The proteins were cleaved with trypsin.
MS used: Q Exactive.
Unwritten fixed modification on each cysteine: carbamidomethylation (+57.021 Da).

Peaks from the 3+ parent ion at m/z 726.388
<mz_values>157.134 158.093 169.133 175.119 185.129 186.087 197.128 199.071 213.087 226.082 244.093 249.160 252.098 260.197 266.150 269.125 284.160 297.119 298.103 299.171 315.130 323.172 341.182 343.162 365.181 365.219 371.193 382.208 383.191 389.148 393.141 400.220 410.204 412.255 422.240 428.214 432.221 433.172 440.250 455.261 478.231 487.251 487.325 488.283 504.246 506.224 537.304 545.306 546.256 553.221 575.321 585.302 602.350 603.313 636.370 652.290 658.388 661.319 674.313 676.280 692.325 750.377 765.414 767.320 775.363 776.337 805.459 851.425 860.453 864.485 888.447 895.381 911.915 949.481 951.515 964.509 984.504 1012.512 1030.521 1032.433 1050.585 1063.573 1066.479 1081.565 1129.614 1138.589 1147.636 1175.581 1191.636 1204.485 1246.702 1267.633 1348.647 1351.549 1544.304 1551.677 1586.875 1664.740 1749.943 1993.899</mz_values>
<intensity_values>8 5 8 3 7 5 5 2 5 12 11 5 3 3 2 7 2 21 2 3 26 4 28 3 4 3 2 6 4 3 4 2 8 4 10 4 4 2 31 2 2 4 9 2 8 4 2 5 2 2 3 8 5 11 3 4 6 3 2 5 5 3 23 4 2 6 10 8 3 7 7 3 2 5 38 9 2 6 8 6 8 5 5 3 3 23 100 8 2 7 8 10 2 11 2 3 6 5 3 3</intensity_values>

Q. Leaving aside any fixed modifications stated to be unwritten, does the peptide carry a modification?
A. No modification to report.

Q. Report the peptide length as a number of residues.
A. The peptide has 19 residues.

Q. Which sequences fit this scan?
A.
- ENALYPDKVPVSVYDNLIK (near certain, 99%)

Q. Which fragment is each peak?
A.
y2: 260.20
y4: 487.33
y5: 602.35
y6: 765.41
y7: 864.49
y8: 951.52
y9: 1050.59
y10: 1147.64
y11: 1246.70
y14: 1586.88
y15: 1749.94
b2: 244.09
b3: 315.13
b4: 428.21
b9: 1030.52
b2-H2O: 226.08
b3-H2O: 297.12
b3-NH3: 298.10
b4-H2O: 410.20
b9-H2O: 1012.51
a4: 400.22
internal AL-CO: 157.13
internal NA-CO: 158.09
internal VP-CO: 169.13
internal AL: 185.13
internal NA: 186.09
internal VP: 197.13
internal PD: 213.09
internal PVS-H2O: 266.15
internal PVS: 284.16
internal NAL: 299.17
internal PDK: 341.18
internal DNL: 343.16
internal YDN: 393.14
internal PDKV: 440.25
internal YPDK: 504.25
internal YDNL: 506.22
internal PDKVP: 537.30
internal PDKVPV: 636.37
internal PVSVYD: 661.32

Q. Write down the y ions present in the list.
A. y2, y4, y5, y6, y7, y8, y9, y10, y11, y14 and y15.